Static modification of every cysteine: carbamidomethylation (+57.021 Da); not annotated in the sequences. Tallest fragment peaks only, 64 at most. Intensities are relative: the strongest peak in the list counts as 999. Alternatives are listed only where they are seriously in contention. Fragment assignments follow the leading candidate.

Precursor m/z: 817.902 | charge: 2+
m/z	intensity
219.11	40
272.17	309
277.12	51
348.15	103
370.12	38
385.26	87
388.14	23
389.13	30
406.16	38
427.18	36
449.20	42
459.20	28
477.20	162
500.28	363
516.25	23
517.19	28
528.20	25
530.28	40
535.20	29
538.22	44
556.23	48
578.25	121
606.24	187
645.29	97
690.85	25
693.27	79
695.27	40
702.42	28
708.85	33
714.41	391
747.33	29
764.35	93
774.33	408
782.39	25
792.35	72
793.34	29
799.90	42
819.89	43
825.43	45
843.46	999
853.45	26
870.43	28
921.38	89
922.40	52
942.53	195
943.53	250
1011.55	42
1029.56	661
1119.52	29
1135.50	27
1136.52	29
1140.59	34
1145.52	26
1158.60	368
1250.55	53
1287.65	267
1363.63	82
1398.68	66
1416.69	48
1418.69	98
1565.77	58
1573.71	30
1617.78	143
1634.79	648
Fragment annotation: 272.17 y2 +PR, 385.26 y3 +I, 500.28 y4 +D, 714.41 y5 +K(+86.04), 843.46 y6 +E, 942.53 y7 +V, 1029.56 y8 +S, 1158.60 y9 +E, 1287.65 y10 +E, 1416.69 y11 +E, 708.85 y11(2+), 782.39 y12(2+) +F, 219.11 b2 +AF, 348.15 b3 +E, 477.20 b4 +E, 606.24 b5 +E, 693.27 b6 +S, 792.35 b7 +V, 921.38 b8 +E, 1135.50 b9 +K(+86.04), 1250.55 b10 +D, 1363.63 b11 +I, 825.43 y6-H2O, 1011.55 y8-H2O, 1140.59 y9-H2O, 1398.68 y11-H2O, 774.33 b7-H2O, 449.20 a4, 578.25 a5, 764.35 a7, 1634.79 p, 277.12 internal FE, 406.16 internal FEE, 530.28 internal SVEK(+86.04), 535.20 internal FEEE
Ranking:
#1 AFEEESVEK(+86.04)DIPR (0.90)
Modifications: hydroxyisobutyrylation on K9
Molecular formula: C71H111N17O27
Calculated monoisotopic mass: 1633.7835 Da
Matched intensity: 82%
Cleavages seen: 11 of 12
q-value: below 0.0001
Observed mass: 1633.789 Da
Stretches of unproven order: P12-R13

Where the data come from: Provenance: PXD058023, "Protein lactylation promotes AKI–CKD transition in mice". Species sampled: Mus musculus. Sample details: material: kidney. Digestion of the proteins employed trypsin. Measured on timsTOF Pro. The software merged each recognised isotope cluster into one peak at charge 1.